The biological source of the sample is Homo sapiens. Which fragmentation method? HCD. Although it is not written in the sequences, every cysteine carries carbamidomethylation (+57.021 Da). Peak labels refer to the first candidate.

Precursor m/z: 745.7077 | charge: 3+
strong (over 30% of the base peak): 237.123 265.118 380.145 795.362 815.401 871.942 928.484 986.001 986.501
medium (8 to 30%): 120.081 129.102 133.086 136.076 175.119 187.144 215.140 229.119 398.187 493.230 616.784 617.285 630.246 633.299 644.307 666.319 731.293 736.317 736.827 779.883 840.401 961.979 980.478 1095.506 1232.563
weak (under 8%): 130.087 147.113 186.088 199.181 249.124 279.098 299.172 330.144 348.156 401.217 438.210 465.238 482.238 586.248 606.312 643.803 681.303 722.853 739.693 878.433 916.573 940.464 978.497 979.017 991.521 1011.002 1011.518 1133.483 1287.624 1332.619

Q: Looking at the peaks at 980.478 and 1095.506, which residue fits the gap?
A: For a gap of 115.028, the match is aspartate (D), with residue mass 115.027.

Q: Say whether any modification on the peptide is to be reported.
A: None to report.

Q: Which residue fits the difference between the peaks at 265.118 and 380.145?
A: For a gap of 115.027, the match is aspartate (D), with residue mass 115.027.

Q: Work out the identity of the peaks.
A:
y1	175.119
y4	482.238
y7	795.362
y7++	398.187
y9	980.478
y10	1095.506
y11	1232.563
y11++	616.784
y12++	666.319
y14++	779.883
y15++	815.401
y16++	871.942
y17++	928.484
y18++	986.001
b2	265.118
b3	380.145
b4	493.230
b5	606.312
b18-H2O++	940.464
a2	237.123
int AN	186.088
int DL	229.119
int YD	279.098
int IAN	299.172
int HDGK	438.210
imm. Y	136.076
y11++ isotope	617.285
y18++ isotope	986.501

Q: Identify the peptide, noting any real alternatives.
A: TYDLIANIVHDGKPSEGSYR (confidence 0.99)

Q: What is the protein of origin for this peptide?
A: Ubiquitin carboxyl-terminal hydrolase 39 (USP39, Q53GS9), residues 496 to 515.

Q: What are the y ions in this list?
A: y1, y4, y7, y9, y10, y11, y12, y14, y15, y16, y17 and y18.

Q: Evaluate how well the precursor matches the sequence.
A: Compared with the calculated m/z (745.7062), the error amounts to +2.0 ppm.